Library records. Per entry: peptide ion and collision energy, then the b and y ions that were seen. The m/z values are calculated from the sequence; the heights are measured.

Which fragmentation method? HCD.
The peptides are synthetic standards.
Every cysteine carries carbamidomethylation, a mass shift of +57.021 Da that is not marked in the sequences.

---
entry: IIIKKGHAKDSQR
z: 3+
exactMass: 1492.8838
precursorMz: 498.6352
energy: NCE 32
productMz: [175.119, 227.175, 317.169, 352.688, 390.210, 395.769, 421.217, 449.728, 495.335, 505.237, 513.776, 577.823, 633.331, 634.365, 690.907, 704.369, 790.530, 841.427, 898.449, 1026.544]
intensity: [7, 19, 2, 4, 9, 2, 2, 8, 2, 8, 28, 39, 8, 100, 19, 5, 1, 3, 7, 4]
assignment: ["y(1)", "b(2)", "y(5)²⁺", "y(6)²⁺", "y(3)", "b(7)²⁺", "y(7)²⁺", "y(8)²⁺", "b(9)²⁺", "y(4)", "y(9)²⁺", "y(10)²⁺", "y(5)", "y(11)²⁺", "y(12)²⁺", "y(6)", "b(7)", "y(7)", "y(8)", "y(9)"]

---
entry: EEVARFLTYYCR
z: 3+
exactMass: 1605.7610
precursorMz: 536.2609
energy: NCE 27
productMz: [175.119, 249.610, 259.092, 331.142, 335.150, 381.666, 498.213, 585.299, 589.792, 625.311, 661.276, 674.845, 732.367, 739.366, 762.324, 845.452, 875.408, 946.499, 1022.476]
intensity: [6, 6, 13, 15, 18, 6, 85, 2, 21, 79, 83, 100, 3, 13, 90, 3, 5, 3, 2]
assignment: ["y(1)", "y(3)²⁺", "b(2)", "y(4)²⁺", "y(2)", "y(5)²⁺", "y(3)", "b(5)", "y(8)²⁺", "y(9)²⁺", "y(4)", "y(10)²⁺", "b(6)", "y(11)²⁺", "y(5)", "b(7)", "y(6)", "b(8)", "y(7)"]

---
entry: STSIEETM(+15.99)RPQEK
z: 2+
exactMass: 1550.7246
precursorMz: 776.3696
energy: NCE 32
productMz: [147.113, 189.087, 276.119, 276.155, 389.203, 501.267, 517.750, 518.246, 582.272, 638.814, 657.368, 682.330, 732.854, 804.403, 905.451, 1034.494, 1051.472, 1148.525, 1163.536, 1276.620, 1363.652, 1405.626]
intensity: [15, 31, 31, 17, 10, 44, 10, 10, 21, 40, 25, 60, 12, 17, 46, 58, 19, 6, 100, 25, 21, 8]
assignment: ["y(1)", "b(2)", "b(3)", "y(2)", "b(4)", "y(4)", "y(8)²⁺", "b(5)", "y(9)²⁺", "y(10)²⁺", "y(5)", "y(11)²⁺", "y(12)²⁺", "y(6)", "y(7)", "y(8)", "b(9)", "b(10)", "y(9)", "y(10)", "y(11)", "b(12)"]

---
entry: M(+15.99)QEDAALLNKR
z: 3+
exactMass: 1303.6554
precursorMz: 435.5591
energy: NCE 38
productMz: [175.119, 209.132, 265.674, 276.101, 303.214, 322.216, 357.735, 393.253, 405.144, 417.257, 450.767, 515.288, 520.171, 530.341, 591.208, 643.425, 662.245, 714.462, 785.499, 900.526]
intensity: [39, 2, 8, 9, 16, 15, 10, 7, 5, 70, 5, 2, 10, 100, 6, 44, 3, 22, 8, 6]
assignment: ["y(1)", "y(3)²⁺", "y(4)²⁺", "b(2)", "y(2)", "y(5)²⁺", "y(6)²⁺", "y(7)²⁺", "b(3)", "y(3)", "y(8)²⁺", "y(9)²⁺", "b(4)", "y(4)", "b(5)", "y(5)", "b(6)", "y(6)", "y(7)", "y(8)"]

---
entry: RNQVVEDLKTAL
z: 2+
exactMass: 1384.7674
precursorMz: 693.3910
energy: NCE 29
productMz: [132.102, 203.139, 271.151, 304.187, 363.698, 399.210, 421.212, 432.282, 477.754, 498.278, 541.801, 545.366, 592.325, 597.347, 627.844, 660.393, 726.389, 789.435, 841.416, 954.500, 1082.595, 1183.643]
intensity: [3, 6, 1, 9, 3, 4, 4, 16, 2, 16, 8, 15, 89, 25, 55, 2, 16, 2, 100, 85, 39, 1]
assignment: ["y(1)", "y(2)", "b(2)", "y(3)", "b(6)²⁺", "b(3)", "b(7)²⁺", "y(4)", "b(8)²⁺", "b(4)", "b(9)²⁺", "y(5)", "b(10)²⁺", "b(5)", "b(11)²⁺", "y(6)", "b(6)", "y(7)", "b(7)", "b(8)", "b(9)", "b(10)"]

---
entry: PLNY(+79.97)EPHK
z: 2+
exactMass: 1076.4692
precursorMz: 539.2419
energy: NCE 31
productMz: [147.113, 211.144, 284.172, 325.187, 381.224, 434.173, 466.189, 490.716, 510.267, 568.217, 697.259, 753.297, 794.312, 867.340, 931.371, 980.424]
intensity: [9, 30, 8, 11, 36, 3, 7, 11, 4, 7, 17, 22, 3, 100, 5, 49]
assignment: ["y(1)", "b(2)", "y(2)", "b(3)", "y(3)", "y(6)²⁺", "b(7)²⁺", "y(7)²⁺", "y(4)", "b(4)", "b(5)", "y(5)", "b(6)", "y(6)", "b(7)", "y(7)"]